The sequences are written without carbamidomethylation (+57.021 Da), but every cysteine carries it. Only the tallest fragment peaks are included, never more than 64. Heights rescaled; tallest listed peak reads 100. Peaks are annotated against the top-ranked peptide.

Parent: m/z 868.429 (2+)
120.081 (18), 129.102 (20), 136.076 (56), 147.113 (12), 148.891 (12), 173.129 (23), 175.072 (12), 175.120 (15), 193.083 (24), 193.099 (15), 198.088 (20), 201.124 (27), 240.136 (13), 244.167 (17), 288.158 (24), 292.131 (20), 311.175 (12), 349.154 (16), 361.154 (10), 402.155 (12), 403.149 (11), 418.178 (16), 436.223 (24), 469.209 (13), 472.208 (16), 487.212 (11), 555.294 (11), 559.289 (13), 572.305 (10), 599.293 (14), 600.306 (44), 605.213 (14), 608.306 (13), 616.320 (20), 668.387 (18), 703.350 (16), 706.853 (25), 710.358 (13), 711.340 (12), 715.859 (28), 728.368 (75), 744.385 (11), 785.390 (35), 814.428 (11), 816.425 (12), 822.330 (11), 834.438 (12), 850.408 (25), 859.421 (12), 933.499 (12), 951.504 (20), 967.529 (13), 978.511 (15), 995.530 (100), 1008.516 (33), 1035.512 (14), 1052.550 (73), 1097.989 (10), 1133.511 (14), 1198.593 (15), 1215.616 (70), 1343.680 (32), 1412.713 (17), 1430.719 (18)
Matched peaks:
136.076 immonium Y
173.129 SL-CO internal
175.072 y2-H2O
193.083 y2
201.124 SL internal
240.136 b2-NH3
288.158 y3-H2O
292.131 YQ internal
349.154 GYQ internal
469.209 b4-H2O
472.208 QDDI internal
600.306 b5
608.306 b11 2+
706.853 b13-H2O 2+
710.358 b6-H2O
711.340 b6-NH3
715.859 b13 2+
728.368 b6
785.390 b7
967.529 a9
978.511 b9-NH3
995.530 b9
1008.516 y10
1035.512 b10-NH3
1052.550 b10
1198.593 b11-NH3
1215.616 b11
1343.680 b12
1412.713 b13-H2O
1430.719 b13
Sequence: KQDDIQGPLGYQSLSS, probability 99%
Modifications: none; Elemental formula: C74H118N20O28; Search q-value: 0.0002; Protein match: Inactive ATP-dependent zinc metalloprotease FTSHI 3 (KIW84_011624, A0A9D5BFE7); Residues: 628-643; Taxon: Pisum sativum

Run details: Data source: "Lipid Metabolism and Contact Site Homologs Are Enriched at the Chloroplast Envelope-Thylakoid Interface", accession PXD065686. Taxonomy: Lathyrus oleraceus. Conditions of this sample: material: chloroplast membrane fraction; extract: sucrose gradient membrane fraction, in-gel tryptic digest. Proteins were proteolysed with trypsin. Note that the instrument was Orbitrap Eclipse.